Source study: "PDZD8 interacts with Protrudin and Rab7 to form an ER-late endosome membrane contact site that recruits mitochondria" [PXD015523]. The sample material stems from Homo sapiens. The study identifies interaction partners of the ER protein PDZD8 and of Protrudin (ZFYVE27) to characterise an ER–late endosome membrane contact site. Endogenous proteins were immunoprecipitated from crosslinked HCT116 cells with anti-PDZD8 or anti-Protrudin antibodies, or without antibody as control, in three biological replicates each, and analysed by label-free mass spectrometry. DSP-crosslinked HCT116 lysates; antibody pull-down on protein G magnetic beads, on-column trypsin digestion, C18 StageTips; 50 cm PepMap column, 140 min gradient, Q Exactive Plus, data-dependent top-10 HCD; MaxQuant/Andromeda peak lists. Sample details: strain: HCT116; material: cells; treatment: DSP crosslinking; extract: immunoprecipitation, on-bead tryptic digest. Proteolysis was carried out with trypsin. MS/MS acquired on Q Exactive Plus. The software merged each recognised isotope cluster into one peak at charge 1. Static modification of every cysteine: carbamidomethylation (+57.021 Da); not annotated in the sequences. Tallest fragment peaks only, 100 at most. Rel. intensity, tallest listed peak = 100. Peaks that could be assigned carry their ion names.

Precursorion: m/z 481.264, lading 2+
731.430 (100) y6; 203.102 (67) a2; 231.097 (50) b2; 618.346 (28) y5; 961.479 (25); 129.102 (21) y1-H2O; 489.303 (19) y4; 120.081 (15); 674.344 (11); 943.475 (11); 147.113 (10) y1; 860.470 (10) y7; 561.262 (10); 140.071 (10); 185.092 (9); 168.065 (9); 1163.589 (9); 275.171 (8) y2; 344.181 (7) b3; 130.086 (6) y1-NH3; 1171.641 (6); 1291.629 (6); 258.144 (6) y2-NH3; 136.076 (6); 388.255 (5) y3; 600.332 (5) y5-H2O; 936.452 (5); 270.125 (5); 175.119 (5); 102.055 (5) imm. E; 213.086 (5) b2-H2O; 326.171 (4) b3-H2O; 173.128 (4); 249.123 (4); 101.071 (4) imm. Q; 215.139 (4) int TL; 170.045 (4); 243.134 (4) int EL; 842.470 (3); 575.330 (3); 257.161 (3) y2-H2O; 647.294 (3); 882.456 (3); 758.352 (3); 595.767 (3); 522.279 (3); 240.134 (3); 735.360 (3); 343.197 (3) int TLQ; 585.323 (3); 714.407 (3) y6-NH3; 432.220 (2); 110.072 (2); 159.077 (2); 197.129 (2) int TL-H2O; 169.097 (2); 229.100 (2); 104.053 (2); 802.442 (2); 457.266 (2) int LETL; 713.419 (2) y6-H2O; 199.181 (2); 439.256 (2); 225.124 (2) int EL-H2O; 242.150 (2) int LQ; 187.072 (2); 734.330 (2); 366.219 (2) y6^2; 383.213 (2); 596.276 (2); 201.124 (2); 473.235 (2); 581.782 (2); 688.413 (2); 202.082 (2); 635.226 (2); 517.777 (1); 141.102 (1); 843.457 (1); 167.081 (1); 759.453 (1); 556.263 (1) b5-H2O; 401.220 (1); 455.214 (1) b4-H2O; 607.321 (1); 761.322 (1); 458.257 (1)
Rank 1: TELETLQK [99%]
Modifications: none
Molecular formula: C41H72N10O16
Calculated mass: 960.5128 Da
Source protein: DnaJ homolog subfamily C member 1 (DNAJC1, Q96KC8)
Position in protein: 267-274